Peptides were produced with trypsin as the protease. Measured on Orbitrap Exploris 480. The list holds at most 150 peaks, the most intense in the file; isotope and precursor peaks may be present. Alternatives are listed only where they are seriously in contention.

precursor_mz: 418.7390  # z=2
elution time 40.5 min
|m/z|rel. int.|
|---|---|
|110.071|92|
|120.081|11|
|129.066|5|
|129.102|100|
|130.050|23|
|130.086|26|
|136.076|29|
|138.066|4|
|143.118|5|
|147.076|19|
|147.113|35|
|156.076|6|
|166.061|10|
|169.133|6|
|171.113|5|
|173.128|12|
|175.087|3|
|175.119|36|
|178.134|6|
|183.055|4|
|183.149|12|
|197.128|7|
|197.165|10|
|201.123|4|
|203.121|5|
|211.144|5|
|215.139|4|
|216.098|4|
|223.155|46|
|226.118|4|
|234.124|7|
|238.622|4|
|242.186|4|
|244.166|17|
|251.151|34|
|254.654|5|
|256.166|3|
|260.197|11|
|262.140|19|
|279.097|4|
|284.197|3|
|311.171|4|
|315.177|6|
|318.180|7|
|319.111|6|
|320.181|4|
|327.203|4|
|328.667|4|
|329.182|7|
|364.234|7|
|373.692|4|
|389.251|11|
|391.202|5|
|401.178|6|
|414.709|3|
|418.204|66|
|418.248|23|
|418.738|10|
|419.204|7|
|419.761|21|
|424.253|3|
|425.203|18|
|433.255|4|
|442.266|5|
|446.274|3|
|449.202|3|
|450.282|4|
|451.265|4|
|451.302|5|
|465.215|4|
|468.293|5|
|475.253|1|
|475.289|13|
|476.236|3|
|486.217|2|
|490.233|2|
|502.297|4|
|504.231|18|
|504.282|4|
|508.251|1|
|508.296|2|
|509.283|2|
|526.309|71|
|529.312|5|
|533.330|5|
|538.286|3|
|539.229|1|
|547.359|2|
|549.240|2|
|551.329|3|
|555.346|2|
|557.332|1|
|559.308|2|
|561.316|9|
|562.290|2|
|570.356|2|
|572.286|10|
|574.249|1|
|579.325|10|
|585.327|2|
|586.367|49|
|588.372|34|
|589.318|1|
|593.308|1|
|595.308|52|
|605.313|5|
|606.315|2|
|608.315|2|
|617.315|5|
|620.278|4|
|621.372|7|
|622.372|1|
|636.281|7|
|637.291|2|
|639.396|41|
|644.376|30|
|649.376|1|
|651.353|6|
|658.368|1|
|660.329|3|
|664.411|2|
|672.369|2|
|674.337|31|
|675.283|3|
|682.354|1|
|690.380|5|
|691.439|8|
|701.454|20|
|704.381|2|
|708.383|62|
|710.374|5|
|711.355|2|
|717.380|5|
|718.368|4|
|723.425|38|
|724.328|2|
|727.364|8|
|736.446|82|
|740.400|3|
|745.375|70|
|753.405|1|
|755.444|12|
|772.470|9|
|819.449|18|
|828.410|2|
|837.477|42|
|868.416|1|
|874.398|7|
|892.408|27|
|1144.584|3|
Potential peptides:
- KGFLM(+15.99)PK | 90%
Mods: oxidation on M5 | Formula: C39H65N9O9S | Precursor mass error: +1.0 ppm | Explained intensity: 17% | Backbone bonds with an ion: 6 of 6 | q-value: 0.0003 | Order not shown by the fragments: none
Peak annotations: 120.081: immonium F, 129.102: y1-H2O+, 130.086: y1-NH3+, 147.113: y1+, 244.166: y2+, 327.203: y3-CH4SO+, 391.202: y3+, 418.738: precursor++, 446.274: b4+, 504.282: y4+, 529.312: b5-CH4SO+, 593.308: b5+, 644.376: y6-CH4SO+, 651.353: y5+, 708.383: y6+